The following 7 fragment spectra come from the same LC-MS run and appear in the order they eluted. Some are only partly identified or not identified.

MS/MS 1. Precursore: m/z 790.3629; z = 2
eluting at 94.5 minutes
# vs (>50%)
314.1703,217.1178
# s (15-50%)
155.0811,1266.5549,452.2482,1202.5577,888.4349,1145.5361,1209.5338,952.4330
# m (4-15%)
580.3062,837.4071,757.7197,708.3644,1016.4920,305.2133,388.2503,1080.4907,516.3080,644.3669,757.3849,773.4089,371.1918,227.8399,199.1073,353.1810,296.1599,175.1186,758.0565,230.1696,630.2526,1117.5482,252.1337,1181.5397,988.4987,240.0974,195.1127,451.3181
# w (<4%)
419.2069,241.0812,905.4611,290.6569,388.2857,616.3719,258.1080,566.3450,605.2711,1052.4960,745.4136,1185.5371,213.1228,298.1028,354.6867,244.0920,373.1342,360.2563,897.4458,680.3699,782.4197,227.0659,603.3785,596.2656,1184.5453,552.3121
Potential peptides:
1. [TMTpro]-M[Oxidation]QQEDQEGPPT (0.99)
Fragment matches: 155.08 -> int GP, 195.11 -> int PP, 199.11 -> y2-H2O, 217.12 -> y2, 240.10 -> int QE-H2O, 244.09 -> int DQ, 252.13 -> int GPP, 258.11 -> int QE, 296.16 -> y3-H2O, 305.21 -> cleaved tag, 314.17 -> y3, 353.18 -> y4-H2O, 371.19 -> y4, 373.13 -> int QED, 452.25 -> b1, 516.31 -> b2-CH4SO, 552.31 -> a2, 580.31 -> b2, 644.37 -> b3-CH4SO, 680.37 -> a3, 708.36 -> b3, 773.41 -> b4-CH4SO, 837.41 -> b4, 888.43 -> b5-CH4SO, 952.43 -> b5, 1016.49 -> b6-CH4SO, 1052.50 -> a6, 1080.49 -> b6, 1145.54 -> b7-CH4SO, 1181.54 -> a7, 1202.56 -> b8-CH4SO, 1209.53 -> b7, 1266.55 -> b8

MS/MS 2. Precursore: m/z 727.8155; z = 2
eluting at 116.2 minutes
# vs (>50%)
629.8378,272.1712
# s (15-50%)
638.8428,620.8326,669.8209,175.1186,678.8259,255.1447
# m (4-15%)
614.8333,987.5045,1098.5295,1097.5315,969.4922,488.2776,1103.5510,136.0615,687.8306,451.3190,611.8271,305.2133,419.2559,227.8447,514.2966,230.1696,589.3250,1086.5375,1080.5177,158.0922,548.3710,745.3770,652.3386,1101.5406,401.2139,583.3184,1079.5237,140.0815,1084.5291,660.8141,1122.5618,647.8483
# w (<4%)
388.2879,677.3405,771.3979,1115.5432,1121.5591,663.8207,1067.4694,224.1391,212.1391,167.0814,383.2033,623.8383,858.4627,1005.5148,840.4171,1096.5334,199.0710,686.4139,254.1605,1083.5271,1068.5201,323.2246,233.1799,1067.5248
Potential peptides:
1. [TMTpro]-NS[Phospho]TSS[Phospho]IEPR (0.85)
2. [TMTpro]-NS[Phospho]TS[Phospho]SIEPR (0.10)
The peaks do not settle the modification site.
Fragment matches (best match): 158.09 -> y1-NH3, 175.12 -> y1, 254.16 -> y2-H2O, 255.14 -> y2-NH3, 272.17 -> y2, 305.21 -> cleaved tag, 383.20 -> y3-H2O, 401.21 -> y3, 419.26 -> b1, 488.28 -> b2-H3PO4, 514.30 -> y4, 583.32 -> y5-H3PO4, 589.33 -> b3-H3PO4, 678.83 -> precursor-H3PO4^2, 771.40 -> y7-H3PO4

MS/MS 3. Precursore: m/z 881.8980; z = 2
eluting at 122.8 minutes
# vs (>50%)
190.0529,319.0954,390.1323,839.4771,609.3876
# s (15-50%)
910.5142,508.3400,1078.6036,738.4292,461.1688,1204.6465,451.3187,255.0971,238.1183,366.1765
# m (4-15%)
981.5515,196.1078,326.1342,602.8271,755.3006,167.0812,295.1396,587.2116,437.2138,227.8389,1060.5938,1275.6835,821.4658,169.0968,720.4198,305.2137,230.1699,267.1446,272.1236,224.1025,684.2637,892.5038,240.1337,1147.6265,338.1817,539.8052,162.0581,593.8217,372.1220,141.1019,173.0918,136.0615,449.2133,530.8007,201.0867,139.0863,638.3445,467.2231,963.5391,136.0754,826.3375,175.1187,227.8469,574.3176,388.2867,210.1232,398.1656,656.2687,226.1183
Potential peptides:
1. [Acetyl]-M[Oxidation]EAAGS[Phospho]PAATETGK[TMTpro] (0.99)
Fragment matches: 141.10 -> int PA-CO, 162.06 -> a1, 169.10 -> int PA, 173.09 -> int AT, 190.05 -> b1, 201.09 -> int EA, 240.13 -> int PAA, 255.10 -> b2-CH4SO, 272.12 -> int EAA, 305.21 -> cleaved tag, 319.10 -> b2, 326.13 -> b3-CH4SO, 372.12 -> b3-H2O, 390.13 -> b3, 451.32 -> y1, 461.17 -> b4, 508.34 -> y2, 530.80 -> y8-H2O^2, 539.81 -> y8^2, 574.32 -> y9-H3PO4^2, 587.21 -> b6-H3PO4, 602.83 -> y10-H3PO4^2, 609.39 -> y3, 638.34 -> y11-H3PO4^2, 684.26 -> b7-H3PO4, 720.42 -> y4-H2O, 738.43 -> y4, 755.30 -> b8-H3PO4, 821.47 -> y5-H2O, 826.34 -> b9-H3PO4, 839.48 -> y5, 892.50 -> y6-H2O, 910.51 -> y6, 963.54 -> y7-H2O, 981.55 -> y7, 1060.59 -> y8-H2O, 1078.60 -> y8, 1147.63 -> y9-H3PO4, 1204.65 -> y10-H3PO4, 1275.68 -> y11-H3PO4

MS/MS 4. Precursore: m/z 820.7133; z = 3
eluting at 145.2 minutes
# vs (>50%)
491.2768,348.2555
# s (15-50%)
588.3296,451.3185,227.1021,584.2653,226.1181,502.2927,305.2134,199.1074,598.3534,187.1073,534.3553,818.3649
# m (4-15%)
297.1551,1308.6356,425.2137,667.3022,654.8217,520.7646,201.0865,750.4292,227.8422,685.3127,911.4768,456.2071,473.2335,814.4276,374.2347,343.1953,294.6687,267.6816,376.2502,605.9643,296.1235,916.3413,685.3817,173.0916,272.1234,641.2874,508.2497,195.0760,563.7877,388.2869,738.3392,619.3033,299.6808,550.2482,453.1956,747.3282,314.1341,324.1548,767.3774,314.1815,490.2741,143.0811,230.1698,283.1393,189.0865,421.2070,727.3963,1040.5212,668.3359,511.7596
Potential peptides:
1. [TMTpro]-ADPPPEES[Phospho]QAPQAQTAAAEAP (0.90)
Fragment matches: 187.11 -> y2, 272.12 -> int AAE, 297.16 -> int QAP, 305.21 -> cleaved tag, 324.15 -> int PPE, 348.26 -> a1, 376.25 -> b1, 421.21 -> int PPPE, 425.21 -> int QAPQ, 453.20 -> int PPEE, 491.28 -> b2, 550.25 -> int PPPEE, 588.33 -> b3, 685.38 -> b4, 911.48 -> b6, 1040.52 -> b7, 1308.64 -> b10-H3PO4

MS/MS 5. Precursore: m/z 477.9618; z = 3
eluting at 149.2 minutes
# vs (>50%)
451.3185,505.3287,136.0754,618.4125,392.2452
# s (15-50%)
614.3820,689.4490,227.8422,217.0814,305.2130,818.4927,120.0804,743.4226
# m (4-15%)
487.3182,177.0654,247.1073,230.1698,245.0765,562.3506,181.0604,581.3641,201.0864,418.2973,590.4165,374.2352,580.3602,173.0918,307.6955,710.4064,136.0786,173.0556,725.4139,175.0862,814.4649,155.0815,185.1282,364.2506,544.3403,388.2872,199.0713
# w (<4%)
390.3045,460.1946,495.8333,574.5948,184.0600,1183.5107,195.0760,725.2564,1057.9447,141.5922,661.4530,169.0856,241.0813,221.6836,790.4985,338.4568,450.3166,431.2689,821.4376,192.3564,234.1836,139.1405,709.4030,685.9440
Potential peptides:
1. [TMTpro]-SILAEYK[TMTpro] (0.99)
Fragment matches: 136.08 -> Y immonium, 173.09 -> int AE-CO, 185.13 -> int LA, 201.09 -> int AE, 305.21 -> cleaved tag, 307.70 -> y2^2, 364.25 -> a1, 392.25 -> b1, 451.32 -> y1, 487.32 -> b2-H2O, 505.33 -> b2, 590.42 -> a3, 614.38 -> y2, 618.41 -> b3, 661.45 -> a4, 689.45 -> b4, 725.41 -> y3-H2O, 743.42 -> y3, 790.50 -> a5, 814.46 -> y4, 818.49 -> b5

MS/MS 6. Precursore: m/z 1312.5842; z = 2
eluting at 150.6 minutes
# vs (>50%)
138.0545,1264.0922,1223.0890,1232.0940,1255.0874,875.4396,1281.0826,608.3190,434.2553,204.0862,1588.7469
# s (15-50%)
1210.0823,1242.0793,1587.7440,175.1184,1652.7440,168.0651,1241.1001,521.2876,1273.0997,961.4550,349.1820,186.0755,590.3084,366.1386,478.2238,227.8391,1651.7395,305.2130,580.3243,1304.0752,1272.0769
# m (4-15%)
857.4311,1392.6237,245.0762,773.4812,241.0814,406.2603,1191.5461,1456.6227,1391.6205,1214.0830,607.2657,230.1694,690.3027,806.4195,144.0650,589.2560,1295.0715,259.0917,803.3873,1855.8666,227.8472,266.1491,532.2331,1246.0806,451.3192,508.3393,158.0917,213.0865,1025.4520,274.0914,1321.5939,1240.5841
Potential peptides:
1. [TMTpro]-ESSPTS[Phospho]PVAETEGTIM[Oxidation]EESSR (0.98)
Fragment matches: 158.09 -> y1-NH3, 175.12 -> y1, 305.21 -> cleaved tag, 349.18 -> y3, 406.26 -> a1, 434.26 -> b1, 478.22 -> y4, 521.29 -> b2, 580.32 -> a3, 589.26 -> y5-H2O, 590.31 -> b3-H2O, 607.27 -> y5, 608.32 -> b3, 690.30 -> y6-CH4SO, 803.39 -> y7-CH4SO, 806.42 -> b5, 875.44 -> b6-H3PO4, 961.46 -> y9-CH4SO, 1025.45 -> y9, 1191.55 -> y11-CH4SO, 1240.58 -> b9, 1304.08 -> precursor-NH3^2, 1391.62 -> y13-CH4SO, 1392.62 -> y13-CH4SO iso1, 1587.74 -> y15-CH4SO, 1588.75 -> y15-CH4SO iso1, 1651.74 -> y15, 1652.74 -> y15 iso1

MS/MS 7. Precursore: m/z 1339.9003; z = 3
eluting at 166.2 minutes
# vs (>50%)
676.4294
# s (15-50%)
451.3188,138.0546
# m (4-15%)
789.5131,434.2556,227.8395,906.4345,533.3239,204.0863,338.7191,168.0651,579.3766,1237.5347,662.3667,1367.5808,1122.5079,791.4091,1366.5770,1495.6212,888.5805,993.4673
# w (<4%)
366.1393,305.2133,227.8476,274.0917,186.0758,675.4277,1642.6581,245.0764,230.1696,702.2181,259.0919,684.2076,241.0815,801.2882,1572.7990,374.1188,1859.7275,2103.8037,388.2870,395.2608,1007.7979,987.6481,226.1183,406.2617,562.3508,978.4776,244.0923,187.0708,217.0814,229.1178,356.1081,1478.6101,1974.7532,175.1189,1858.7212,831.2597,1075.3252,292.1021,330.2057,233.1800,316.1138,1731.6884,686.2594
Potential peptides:
1. [TMTpro]-EVEEDSEDEEM[Oxidation]SEDEEDDS[Phospho]SGEEVVIPQK[TMTpro] (0.45)
2. [TMTpro]-EVEEDSEDEEM[Oxidation]SEDEEDDSS[Phospho]GEEVVIPQK[TMTpro] (0.45)
3. [TMTpro]-EVEEDSEDEEM[Oxidation]S[Phospho]EDEEDDSSGEEVVIPQK[TMTpro] (0.05)
The peaks do not settle the modification site.
Fragment matches (best match): 187.07 -> int GE, 217.08 -> int SE, 226.12 -> int PQ, 229.12 -> int VE, 241.08 -> int EE-H2O, 245.08 -> int ED, 259.09 -> int EE, 305.21 -> cleaved tag, 316.11 -> int GEE, 330.21 -> y3-NH3^2, 338.72 -> y3^2, 356.11 -> int EED-H2O, 374.12 -> int EED, 395.26 -> y4^2, 406.26 -> a1, 434.26 -> b1, 451.32 -> y1, 533.32 -> b2, 562.35 -> y2-NH3, 579.38 -> y2, 662.37 -> b3, 676.43 -> y3, 789.51 -> y4, 791.41 -> b4, 888.58 -> y5, 906.43 -> b5, 987.65 -> y6, 993.47 -> b6, 1122.51 -> b7, 1237.53 -> b8, 1366.58 -> b9, 1367.58 -> b9 iso1, 1495.62 -> b10, 1642.66 -> b11, 1858.72 -> b13, 1859.73 -> b13 iso1

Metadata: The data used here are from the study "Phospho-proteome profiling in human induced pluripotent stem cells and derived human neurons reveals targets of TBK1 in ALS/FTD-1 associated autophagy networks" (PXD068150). organism=Homo sapiens. The sample: method: TMTpro 18-plex, Orbitrap HCD MS2. Enzyme: trypsin. Fragmentation method: HCD.